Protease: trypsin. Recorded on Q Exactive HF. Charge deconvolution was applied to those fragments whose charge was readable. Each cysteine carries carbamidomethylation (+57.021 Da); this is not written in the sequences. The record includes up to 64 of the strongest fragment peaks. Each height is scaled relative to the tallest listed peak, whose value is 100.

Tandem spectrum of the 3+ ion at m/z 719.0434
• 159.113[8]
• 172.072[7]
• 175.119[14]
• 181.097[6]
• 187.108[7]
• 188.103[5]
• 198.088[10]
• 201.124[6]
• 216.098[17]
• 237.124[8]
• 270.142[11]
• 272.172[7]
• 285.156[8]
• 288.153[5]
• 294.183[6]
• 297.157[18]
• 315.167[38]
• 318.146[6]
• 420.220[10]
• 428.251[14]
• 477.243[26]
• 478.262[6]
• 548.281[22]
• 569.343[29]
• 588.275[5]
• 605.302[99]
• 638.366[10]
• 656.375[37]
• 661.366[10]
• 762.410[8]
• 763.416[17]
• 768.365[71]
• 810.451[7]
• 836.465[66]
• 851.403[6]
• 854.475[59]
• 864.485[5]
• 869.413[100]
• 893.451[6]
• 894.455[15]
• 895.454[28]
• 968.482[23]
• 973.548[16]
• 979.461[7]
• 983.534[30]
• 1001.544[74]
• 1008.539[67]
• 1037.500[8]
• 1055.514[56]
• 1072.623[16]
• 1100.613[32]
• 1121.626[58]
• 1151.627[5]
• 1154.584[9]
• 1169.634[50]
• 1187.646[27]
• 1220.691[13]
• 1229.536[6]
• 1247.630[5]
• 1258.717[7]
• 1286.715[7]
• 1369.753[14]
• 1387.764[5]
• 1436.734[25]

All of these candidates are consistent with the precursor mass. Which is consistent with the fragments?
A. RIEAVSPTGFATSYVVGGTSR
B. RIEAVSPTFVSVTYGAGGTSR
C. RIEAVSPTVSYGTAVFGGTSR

B; RIEAVSPTFVSVTYGAGGTSR.

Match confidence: very high
Matched peaks:
y9	869.413
y7	605.302
b9	1001.544
y8	768.365
b8-H2O	836.465
b8	854.475
y11	1055.514
b11-H2O	1169.634
b6	656.375
b10	1100.613
b9-H2O	983.534
b5	569.343
b11	1187.646
y5	477.243
y10	968.482
y6	548.281
GGT internal	216.098
a9	973.548
a10	1072.623
y1	175.119
b13-H2O	1369.753
y4	420.220
GGT-H2O internal	198.088
b6-H2O	638.366
y12	1154.584
y11-H2O	1037.500
VS-CO internal	159.113
a12	1258.717
b12	1286.715
VS internal	187.108
y9-H2O	851.403
VT internal	201.124
b13	1387.764
y7-NH3	588.275